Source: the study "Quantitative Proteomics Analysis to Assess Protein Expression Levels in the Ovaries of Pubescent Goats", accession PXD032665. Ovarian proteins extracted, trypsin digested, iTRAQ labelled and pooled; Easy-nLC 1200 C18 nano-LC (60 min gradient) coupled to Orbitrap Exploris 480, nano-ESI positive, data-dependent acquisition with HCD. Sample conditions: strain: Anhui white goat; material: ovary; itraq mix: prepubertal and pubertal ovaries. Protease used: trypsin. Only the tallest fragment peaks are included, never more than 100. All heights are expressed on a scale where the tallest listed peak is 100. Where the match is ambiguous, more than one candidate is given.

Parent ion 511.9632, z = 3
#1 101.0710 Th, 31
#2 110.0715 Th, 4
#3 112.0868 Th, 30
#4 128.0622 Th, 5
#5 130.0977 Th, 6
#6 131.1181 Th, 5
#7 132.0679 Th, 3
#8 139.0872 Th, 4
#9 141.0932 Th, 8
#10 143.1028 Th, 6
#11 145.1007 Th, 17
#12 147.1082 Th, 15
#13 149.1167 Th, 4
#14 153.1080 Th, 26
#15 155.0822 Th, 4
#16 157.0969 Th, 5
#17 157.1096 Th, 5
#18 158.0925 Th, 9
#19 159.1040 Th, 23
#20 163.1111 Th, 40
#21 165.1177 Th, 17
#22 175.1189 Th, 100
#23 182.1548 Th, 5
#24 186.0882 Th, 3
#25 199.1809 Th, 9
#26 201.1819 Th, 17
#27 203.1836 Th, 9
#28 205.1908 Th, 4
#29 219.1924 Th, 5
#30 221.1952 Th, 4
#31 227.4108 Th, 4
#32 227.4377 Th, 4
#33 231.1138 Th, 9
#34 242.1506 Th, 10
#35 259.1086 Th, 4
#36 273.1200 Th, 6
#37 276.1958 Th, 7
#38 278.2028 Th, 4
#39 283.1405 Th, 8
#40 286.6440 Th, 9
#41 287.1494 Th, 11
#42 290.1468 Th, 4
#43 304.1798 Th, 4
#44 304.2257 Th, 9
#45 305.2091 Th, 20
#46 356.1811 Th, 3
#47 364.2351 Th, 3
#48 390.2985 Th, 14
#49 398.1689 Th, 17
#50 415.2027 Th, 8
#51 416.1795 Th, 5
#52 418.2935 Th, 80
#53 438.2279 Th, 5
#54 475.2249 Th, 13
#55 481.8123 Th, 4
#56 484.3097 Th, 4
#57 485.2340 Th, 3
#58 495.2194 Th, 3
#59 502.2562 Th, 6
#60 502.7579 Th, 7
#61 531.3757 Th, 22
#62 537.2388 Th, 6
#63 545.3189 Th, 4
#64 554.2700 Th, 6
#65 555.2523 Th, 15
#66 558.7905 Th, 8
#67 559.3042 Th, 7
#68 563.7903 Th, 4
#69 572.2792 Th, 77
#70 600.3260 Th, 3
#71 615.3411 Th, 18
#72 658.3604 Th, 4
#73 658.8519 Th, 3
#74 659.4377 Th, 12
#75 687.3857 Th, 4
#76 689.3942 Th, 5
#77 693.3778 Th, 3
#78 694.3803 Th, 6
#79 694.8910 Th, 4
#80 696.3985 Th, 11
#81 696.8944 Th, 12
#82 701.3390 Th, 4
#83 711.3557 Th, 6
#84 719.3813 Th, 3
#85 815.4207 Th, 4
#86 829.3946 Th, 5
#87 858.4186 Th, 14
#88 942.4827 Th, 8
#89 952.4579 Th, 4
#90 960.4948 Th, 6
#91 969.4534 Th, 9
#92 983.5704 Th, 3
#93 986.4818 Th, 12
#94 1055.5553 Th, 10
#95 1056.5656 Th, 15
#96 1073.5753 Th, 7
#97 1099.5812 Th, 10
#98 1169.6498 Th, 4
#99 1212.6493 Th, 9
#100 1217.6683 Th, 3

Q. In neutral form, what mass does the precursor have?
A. 1532.868 Da, obtained as 3 × (m/z − 1.00728).

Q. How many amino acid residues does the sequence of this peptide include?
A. 10 amino acid residues.

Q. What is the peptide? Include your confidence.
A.
1. [+304.2054]-IIQFRPGQDR - confident

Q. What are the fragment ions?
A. y1 +R 175.1189 | y2 +D 290.1468 | y4 +GQ 475.2249 | y5 +P 572.2792 | y5 2+ 286.6440 | y7 2+ +FR 438.2279 | y8 2+ +Q 502.2562 | y9 2+ +I 558.7905 | b1 +[+304.2054]-I 418.2935 | b2 +I 531.3757 | b3 +Q 659.4377 | b5 2+ +FR 481.8123 | y1-H2O 157.1096 | y1-NH3 158.0925 | y2-NH3 273.1200 | y5-H2O 554.2700 | y5-NH3 555.2523 | y6-NH3 711.3557 | y6-NH3 2+ 356.1811 | y7-NH3 858.4186 | y8-NH3 986.4818 | y9-NH3 1099.5812 | a1 390.2985 | internal PG 155.0822 | internal GQ 186.0882 | internal IQ 242.1506 | internal PGQ 283.1405 | internal PGQD 398.1689 | internal IQFR 545.3189 | Imm-Q 101.0710 | Imm-R-NH3 112.0868 | y8 2+ M+1 502.7579

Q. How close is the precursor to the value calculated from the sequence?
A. Calc. m/z 511.9649, error -3.4 ppm.

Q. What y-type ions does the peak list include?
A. y1, y2, y4, y5, y7, y8 and y9.

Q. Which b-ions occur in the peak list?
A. b1, b2, b3 and b5.

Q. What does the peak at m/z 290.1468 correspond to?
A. Peak at m/z 290.1468, assigned y2: the last 2 residues (DR), charge 1+.